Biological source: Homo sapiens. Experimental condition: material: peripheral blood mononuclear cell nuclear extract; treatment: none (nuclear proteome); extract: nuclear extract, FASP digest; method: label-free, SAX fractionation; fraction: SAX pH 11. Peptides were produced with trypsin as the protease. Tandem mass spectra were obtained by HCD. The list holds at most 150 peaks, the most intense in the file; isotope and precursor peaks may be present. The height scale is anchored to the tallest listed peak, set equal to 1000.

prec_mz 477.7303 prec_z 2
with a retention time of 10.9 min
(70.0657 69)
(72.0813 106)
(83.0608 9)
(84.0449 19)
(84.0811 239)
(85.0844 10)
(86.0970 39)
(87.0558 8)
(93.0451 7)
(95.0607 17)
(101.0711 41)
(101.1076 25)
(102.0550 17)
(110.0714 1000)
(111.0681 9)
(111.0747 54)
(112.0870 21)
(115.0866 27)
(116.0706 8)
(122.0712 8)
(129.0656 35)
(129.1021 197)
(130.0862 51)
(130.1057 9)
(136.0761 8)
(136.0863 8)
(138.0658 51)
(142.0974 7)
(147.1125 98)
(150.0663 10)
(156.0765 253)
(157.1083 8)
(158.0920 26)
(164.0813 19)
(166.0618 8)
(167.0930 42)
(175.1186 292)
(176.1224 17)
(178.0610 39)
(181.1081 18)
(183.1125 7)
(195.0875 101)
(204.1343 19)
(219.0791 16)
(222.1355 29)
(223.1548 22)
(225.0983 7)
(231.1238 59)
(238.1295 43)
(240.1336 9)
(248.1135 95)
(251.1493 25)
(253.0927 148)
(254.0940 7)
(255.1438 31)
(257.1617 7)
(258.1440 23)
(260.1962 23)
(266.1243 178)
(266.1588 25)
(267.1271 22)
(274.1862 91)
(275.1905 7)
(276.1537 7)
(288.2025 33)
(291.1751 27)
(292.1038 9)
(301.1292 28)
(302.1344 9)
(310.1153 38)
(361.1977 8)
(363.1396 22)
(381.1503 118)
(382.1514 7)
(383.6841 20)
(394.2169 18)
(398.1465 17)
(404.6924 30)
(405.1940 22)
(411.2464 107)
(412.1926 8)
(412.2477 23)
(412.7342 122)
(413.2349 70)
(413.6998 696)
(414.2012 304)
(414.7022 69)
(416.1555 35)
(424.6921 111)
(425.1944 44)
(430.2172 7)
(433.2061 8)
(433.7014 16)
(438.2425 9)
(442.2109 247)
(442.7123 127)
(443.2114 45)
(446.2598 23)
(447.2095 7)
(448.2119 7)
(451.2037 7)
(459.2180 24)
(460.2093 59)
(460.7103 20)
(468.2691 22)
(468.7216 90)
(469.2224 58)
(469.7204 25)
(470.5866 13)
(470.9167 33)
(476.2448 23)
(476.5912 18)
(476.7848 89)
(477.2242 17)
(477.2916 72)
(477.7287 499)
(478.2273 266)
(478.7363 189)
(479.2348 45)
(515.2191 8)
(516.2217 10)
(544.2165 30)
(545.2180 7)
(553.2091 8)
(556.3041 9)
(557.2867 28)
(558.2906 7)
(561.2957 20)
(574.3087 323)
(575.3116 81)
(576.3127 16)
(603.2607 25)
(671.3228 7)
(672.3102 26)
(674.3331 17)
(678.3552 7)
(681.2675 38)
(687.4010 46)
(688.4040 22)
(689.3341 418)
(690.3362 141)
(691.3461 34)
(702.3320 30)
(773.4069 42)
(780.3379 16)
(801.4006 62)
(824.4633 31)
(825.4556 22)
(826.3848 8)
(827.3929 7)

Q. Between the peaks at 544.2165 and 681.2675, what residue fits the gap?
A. The step is 137.0510; histidine (H) has residue mass 137.0589 and matches it.

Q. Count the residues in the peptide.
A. Residue count: 8.

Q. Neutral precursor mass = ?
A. 953.446 Da; that is (m/z − 1.00728) times 2.

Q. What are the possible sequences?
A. AGHDYHVR (confidence 99%)

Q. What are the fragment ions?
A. {"72.0813": "V immonium", "101.0711": "a2", "110.0714": "H immonium", "111.0747": "H immonium M+1", "112.0870": "R-NH3 immonium", "129.0656": "b2", "136.0761": "Y immonium", "157.1083": "y1-H2O", "158.0920": "y1-NH3", "167.0930": "internal GH-CO", "175.1186": "y1", "176.1224": "y1 M+1", "195.0875": "internal GH", "225.0983": "internal HD-CO", "238.1295": "a3", "248.1135": "b3-H2O", "253.0927": "internal HD", "254.0940": "internal HD M+1", "257.1617": "y2-NH3", "266.1243": "b3", "267.1271": "b3 M+1", "274.1862": "y2", "275.1905": "y2 M+1", "301.1292": "internal YH", "302.1344": "internal YH M+1", "310.1153": "internal GHD", "363.1396": "b4-H2O", "381.1503": "b4", "382.1514": "b4 M+1", "394.2169": "y3-NH3", "404.6924": "y6-H2O 2+", "405.1940": "y6-H2O 2+ M+1", "411.2464": "y3", "412.2477": "y3 M+1", "413.6998": "y6 2+", "414.2012": "y6 2+ M+1", "414.7022": "y6 2+ M+2", "416.1555": "internal HDY", "433.2061": "y7-H2O 2+", "433.7014": "y7-NH3 2+", "442.2109": "y7 2+", "442.7123": "y7 2+ M+1", "443.2114": "y7 2+ M+2", "468.7216": "parent-H2O 2+", "469.2224": "parent-H2O 2+ M+1", "469.7204": "parent-H2O 2+ M+2", "477.7287": "parent 2+", "478.2273": "parent 2+ M+1", "516.2217": "a5", "544.2165": "b5", "545.2180": "b5 M+1", "557.2867": "y4-NH3", "558.2906": "y4-NH3 M+1", "574.3087": "y4", "575.3116": "y4 M+1", "576.3127": "y4 M+2", "671.3228": "y5-H2O", "672.3102": "y5-NH3", "681.2675": "b6", "689.3341": "y5", "690.3362": "y5 M+1", "691.3461": "y5 M+2", "780.3379": "b7"}